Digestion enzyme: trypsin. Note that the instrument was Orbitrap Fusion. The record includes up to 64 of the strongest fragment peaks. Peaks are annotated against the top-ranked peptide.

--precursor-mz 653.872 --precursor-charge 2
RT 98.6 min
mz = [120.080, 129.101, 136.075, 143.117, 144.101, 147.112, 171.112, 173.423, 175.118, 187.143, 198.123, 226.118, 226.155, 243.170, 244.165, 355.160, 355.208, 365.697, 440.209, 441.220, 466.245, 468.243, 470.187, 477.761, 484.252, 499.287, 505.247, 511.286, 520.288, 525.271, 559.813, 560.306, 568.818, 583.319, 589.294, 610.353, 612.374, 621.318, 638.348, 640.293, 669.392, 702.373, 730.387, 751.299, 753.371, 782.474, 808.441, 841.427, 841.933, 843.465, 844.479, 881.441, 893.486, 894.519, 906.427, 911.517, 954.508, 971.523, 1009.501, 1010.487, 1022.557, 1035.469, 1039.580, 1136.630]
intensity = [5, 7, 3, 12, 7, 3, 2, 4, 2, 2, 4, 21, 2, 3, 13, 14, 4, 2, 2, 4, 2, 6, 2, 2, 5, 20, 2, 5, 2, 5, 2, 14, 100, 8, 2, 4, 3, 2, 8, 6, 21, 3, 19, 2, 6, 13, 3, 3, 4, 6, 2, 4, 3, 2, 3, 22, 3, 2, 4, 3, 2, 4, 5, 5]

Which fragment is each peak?
147.112 = y1+, 244.165 = y2+, 499.287 = y5+, 612.374 = y6+, 669.392 = y7+, 782.474 = y8+, 911.517 = y9+, 1039.580 = y10+, 520.288 = y10++, 1136.630 = y11+, 568.818 = y11++, 171.112 = b2+, 525.271 = b5+, 638.348 = b6+, 129.101 = y1-H2O+, 226.155 = y2-H2O+, 1022.557 = y10-NH3+, 511.286 = y10-H2O++, 559.813 = y11-H2O++, 560.306 = y11-NH3++, 621.318 = b6-NH3+, 143.117 = a2+, 610.353 = a6+, 198.123 = int. PQ-CO, 226.118 = int. PQ, 355.160 = int. PQE, 468.243 = int. LPQE

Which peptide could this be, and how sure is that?
1. GLPQELGLPSAPK, 99%

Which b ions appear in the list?
b2, b5 and b6.

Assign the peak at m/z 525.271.
The annotation at m/z 525.271 is b5+, which stands for the first 5 residues (GLPQE), charge 1+.